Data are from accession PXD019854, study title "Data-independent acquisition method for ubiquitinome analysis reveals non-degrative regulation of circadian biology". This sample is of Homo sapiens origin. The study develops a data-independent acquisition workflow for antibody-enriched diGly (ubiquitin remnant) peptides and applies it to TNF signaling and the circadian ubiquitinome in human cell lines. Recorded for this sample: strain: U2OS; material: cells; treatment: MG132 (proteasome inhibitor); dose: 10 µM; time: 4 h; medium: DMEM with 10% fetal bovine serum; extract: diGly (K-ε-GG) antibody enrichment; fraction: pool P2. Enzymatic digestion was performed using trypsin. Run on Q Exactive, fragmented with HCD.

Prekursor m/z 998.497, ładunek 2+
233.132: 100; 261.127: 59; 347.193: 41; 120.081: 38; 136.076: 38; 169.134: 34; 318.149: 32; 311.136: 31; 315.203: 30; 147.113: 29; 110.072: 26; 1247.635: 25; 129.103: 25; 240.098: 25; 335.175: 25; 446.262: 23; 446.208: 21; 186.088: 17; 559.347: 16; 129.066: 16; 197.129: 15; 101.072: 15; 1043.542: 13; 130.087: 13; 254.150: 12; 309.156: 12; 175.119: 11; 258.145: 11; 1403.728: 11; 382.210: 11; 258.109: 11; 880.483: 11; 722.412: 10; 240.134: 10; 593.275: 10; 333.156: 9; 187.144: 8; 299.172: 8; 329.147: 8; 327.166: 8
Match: M(+15.99)IGQFGVGFYSAYLVAEK, probability 0.99
Mods: oxidation on M1
Matched intensity: 71%
Backbone bonds with an ion: 12 of 17
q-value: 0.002
Observed mass: 1994.979 Da
Residues whose order the peaks leave open: M1-I2, G6-V7, G8-F9, S11-A12, A16-E17
Peak identities:
101.072	imm(Q)
120.081	imm(F)
129.103	y1-H2O
130.087	y1-NH3
136.076	imm(Y)
147.113	y1
186.088	internal GQ
197.129	b2-CH4SO
233.132	a2
254.150	b3-CH4SO
258.145	y2-H2O
261.127	b2
299.172	internal IGQ
318.149	b3
333.156	internal GQF
347.193	y3
382.210	b4-CH4SO
446.208	b4
446.262	y4
559.347	y5
593.275	b5
722.412	y6
880.483	y8
1043.542	y9
1247.635	y11
1403.728	y13